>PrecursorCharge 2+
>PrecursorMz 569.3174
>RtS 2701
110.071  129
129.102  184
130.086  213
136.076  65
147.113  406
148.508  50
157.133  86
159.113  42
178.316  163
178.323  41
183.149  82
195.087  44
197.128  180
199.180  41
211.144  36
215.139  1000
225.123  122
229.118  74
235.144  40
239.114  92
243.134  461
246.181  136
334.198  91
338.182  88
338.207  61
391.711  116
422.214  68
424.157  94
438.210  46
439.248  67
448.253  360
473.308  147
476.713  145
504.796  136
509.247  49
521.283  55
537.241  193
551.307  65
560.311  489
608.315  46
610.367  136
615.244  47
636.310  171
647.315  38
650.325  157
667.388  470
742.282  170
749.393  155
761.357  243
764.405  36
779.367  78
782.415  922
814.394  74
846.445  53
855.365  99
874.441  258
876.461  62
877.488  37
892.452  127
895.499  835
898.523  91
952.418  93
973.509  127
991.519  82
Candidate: ELLDGHNLVK
Conf.: almost certain
Runners-up: -
Modified residues: none | Backbone bonds with an ion: 9 of 9 | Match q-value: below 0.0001 | Observed mass: 1136.620 Da
Fragment ions: a2 215.139; y7 782.415; y8 895.499; prec-18(2+) 560.311; y6 667.388; b2 243.134; y1 147.113; y8(2+) 448.253; b8-18 874.441; b7-18 761.357; y1-17 130.086; y1-18 129.102; y4 473.308; y9(2+) 504.796; y2 246.181; y5 610.367; H immonium 110.071; b8 892.452; b9-18 973.509; b2-18 225.123; y7(2+) 391.711; internal DGHN 424.157; y6(2+) 334.198; b9 991.519; b7 779.367; internal LD 229.118; internal GHNL 422.214; y8-18(2+) 439.248; b3-18 338.207; internal GH 195.087; b6-18 647.315; y8-18 877.488; y7-18 764.405

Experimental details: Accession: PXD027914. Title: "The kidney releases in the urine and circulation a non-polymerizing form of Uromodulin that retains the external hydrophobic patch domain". Sample conditions: organism: Homo sapiens; method: Orbitrap Fusion Lumos, trypsin digest, EThcD. Proteins were subjected to digestion with trypsin. Spectra were acquired by HCD fragmentation.